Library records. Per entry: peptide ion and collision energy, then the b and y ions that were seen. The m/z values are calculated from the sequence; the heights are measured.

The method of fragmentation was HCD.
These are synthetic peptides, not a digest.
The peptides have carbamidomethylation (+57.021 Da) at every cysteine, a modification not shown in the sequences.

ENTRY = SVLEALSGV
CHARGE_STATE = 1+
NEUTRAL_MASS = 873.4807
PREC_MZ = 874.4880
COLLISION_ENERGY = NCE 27
175.108:1.0 y2
187.108:13.0 b2
262.140:15.0 y3
300.192:25.0 b3
375.224:10.0 y4
429.234:38.0 b4
446.261:12.0 y5
500.271:100.0 b5
575.304:8.0 y6
613.356:40.0 b6
688.388:7.0 y7
700.388:26.0 b7
757.409:7.0 b8

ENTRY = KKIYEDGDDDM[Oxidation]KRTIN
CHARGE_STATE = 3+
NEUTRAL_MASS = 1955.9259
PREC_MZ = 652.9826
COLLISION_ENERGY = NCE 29
129.102:56.8 b2^2
133.061:11.4 y1
257.197:22.7 b2
370.281:17.0 b3
389.716:20.5 y6^2
447.229:17.0 y7^2
503.294:9.1 y4
504.743:18.2 y8^2
533.345:4.5 b4
590.767:26.1 y10^2
631.389:3.4 y5
648.280:11.4 y11^2
662.387:5.7 b5
712.802:20.5 y12^2
777.414:9.1 b6
778.424:4.5 y6
794.333:63.6 y13^2
805.878:3.4 b13^2
850.875:100.0 y14^2
912.943:5.7 b15^2
914.923:54.5 y15^2
949.463:9.1 b8
1064.490:5.7 b9
1179.516:9.1 b10
1180.526:4.5 y10

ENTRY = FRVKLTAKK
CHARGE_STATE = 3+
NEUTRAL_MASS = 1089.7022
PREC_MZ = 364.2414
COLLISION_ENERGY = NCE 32
147.113:31.0 y1
275.208:38.0 y2
304.177:74.0 b2
322.716:32.0 b5^2
346.245:23.0 y3
403.245:22.0 b3
447.293:54.0 y4
472.806:9.0 b8^2
531.340:100.0 b4
560.377:15.0 y5
745.472:7.0 b6
816.509:7.0 b7

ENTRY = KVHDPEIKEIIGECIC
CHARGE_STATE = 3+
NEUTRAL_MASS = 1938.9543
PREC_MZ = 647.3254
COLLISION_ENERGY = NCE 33
179.048:100.0 y1
228.171:2.0 b2
292.133:14.0 y2
365.230:5.0 b3
452.163:2.0 y3
480.257:14.0 b4
538.790:5.0 b9^2
595.332:6.0 b10^2
651.874:5.0 b11^2
680.385:2.0 b12^2
706.352:2.0 b6
744.906:6.0 b13^2
819.436:5.0 b7
824.922:5.0 b14^2
881.464:2.0 b15^2
947.531:1.0 b8
1189.658:2.0 b10

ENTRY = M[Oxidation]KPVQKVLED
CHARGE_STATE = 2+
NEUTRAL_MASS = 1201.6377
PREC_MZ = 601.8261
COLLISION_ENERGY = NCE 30
134.045:2.0 y1
263.087:10.0 y2
276.138:63.0 b2
376.171:10.0 y3
414.244:13.0 b7^2
464.261:12.0 y8^2
470.786:14.0 b8^2
472.259:5.0 b4
528.308:7.0 y9^2
535.307:17.0 b9^2
600.317:6.0 b5
603.335:10.0 y5
728.412:6.0 b6
731.393:8.0 y6
827.481:10.0 b7
830.462:5.0 y7
927.515:100.0 y8
940.565:12.0 b8
1055.609:3.0 y9

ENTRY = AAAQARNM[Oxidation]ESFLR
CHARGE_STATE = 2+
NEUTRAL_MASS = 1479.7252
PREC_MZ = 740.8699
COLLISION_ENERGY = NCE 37
143.081:35.0 b2
175.119:100.0 y1
214.119:16.0 b3
288.203:10.0 y2
342.177:15.0 b4
413.214:8.0 b5
435.271:12.0 y3
480.222:1.0 b9^2
522.303:56.0 y4
569.315:16.0 b6
634.314:6.0 y10^2
651.346:25.0 y5
683.358:10.0 b7
912.424:7.0 y7
959.436:8.0 b9
1046.468:5.0 b10
1193.537:8.0 b11
1306.621:2.0 b12

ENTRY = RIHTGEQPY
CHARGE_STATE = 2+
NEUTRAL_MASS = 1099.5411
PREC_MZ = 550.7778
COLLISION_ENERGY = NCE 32
182.081:10.0 y1
270.192:5.0 b2
279.134:100.0 y2
347.685:9.0 b6^2
407.251:3.0 b3
411.714:26.0 b7^2
460.241:3.0 b8^2
508.299:3.0 b4
565.320:4.0 b5
694.363:43.0 b6
822.422:81.0 b7

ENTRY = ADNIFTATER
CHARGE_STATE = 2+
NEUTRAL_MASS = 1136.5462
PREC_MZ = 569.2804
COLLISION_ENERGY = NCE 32
175.119:8.0 y1
187.071:7.0 b2
301.114:27.0 b3
405.209:4.0 y3
414.198:3.0 b4
476.246:11.0 y4
577.294:37.0 y5
724.362:100.0 y6
837.446:9.0 y7
951.489:5.0 y8

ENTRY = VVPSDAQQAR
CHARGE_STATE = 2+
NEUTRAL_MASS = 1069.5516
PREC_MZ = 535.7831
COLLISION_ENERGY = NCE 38
175.119:9.0 y1
199.144:12.0 b2
246.156:5.0 y2
374.215:8.0 y3
388.188:2.0 y7^2
436.715:46.0 y8^2
502.273:12.0 y4
573.310:47.0 y5
688.337:47.0 y6
775.369:100.0 y7
872.422:80.0 y8

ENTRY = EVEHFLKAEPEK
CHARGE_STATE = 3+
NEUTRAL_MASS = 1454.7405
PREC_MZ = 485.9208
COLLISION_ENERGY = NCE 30
147.113:57.0 y1
187.108:8.0 y3^2
229.118:15.0 b2
276.155:8.0 y2
287.148:3.0 y5^2
351.195:20.0 y6^2
373.208:100.0 y3
407.737:11.0 y7^2
477.756:4.0 b8^2
481.271:37.0 y8^2
495.220:4.0 b4
502.251:12.0 y4
542.277:2.0 b9^2
549.801:66.0 y9^2
573.288:66.0 y5
590.803:6.0 b10^2
614.322:77.0 y10^2
642.288:8.0 b5
655.325:21.0 b11^2
663.856:20.0 y11^2
701.383:25.0 y6
755.372:10.0 b6
814.467:12.0 y7
954.504:3.0 b8
961.535:16.0 y8

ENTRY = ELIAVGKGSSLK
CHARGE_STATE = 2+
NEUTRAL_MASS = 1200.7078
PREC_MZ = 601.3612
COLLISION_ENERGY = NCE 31
147.113:31.4 y1
243.134:88.6 b2
260.197:5.7 y2
347.229:5.7 y3
356.218:31.4 b3
388.237:11.4 y8^2
423.756:31.4 y9^2
427.255:25.7 b4
434.261:2.9 y4
480.298:60.0 y10^2
491.282:17.1 y5
526.324:5.7 b5
536.840:14.3 y11^2
619.377:8.6 y6
676.399:100.0 y7
775.467:57.1 y8
846.504:100.0 y9
959.588:40.0 y10